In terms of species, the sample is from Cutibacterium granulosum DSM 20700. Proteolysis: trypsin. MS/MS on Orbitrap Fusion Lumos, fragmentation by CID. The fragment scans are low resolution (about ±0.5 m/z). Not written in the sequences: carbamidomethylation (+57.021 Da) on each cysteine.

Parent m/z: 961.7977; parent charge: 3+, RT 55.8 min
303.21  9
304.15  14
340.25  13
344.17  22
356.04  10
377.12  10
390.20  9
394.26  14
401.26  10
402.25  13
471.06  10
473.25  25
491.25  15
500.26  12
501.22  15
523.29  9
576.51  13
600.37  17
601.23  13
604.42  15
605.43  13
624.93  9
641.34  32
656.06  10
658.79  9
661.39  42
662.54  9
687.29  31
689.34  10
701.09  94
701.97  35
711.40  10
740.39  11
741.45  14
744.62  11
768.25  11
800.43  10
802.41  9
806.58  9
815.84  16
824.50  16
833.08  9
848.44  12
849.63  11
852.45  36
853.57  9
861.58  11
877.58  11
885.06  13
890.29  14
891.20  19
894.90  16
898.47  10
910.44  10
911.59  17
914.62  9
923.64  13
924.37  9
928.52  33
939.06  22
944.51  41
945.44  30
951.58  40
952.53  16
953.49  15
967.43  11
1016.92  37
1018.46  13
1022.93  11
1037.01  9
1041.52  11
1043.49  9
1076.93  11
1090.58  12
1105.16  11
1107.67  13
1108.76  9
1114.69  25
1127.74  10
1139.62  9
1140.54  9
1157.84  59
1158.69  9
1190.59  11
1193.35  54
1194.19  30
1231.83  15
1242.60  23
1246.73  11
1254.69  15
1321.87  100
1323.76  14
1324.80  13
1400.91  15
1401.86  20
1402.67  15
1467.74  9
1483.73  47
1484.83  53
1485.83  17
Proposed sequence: DVWVASGHVGVFNDPLTECLSCHKR 0.99
PTMs: only the fixed ones | Precursor error: +4.2 ppm | Bond coverage: 12 of 24 | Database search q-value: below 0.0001 | Precursor neutral mass: 2882.371 Da
What each peak is: 303.21: y2; 401.26: b3; 500.26: b4; 600.37: y4; 687.29: y5; 701.09: y11²⁺; 800.43: y6; 852.45: b8; 853.57: b8 13C; 951.58: b9; 952.53: b9 13C; 1016.92: y17²⁺; 1107.67: b11; 1108.76: b11 13C; 1190.59: y9; 1242.60: y22²⁺; 1254.69: b12; 1483.73: b14; 1484.83: b14 13C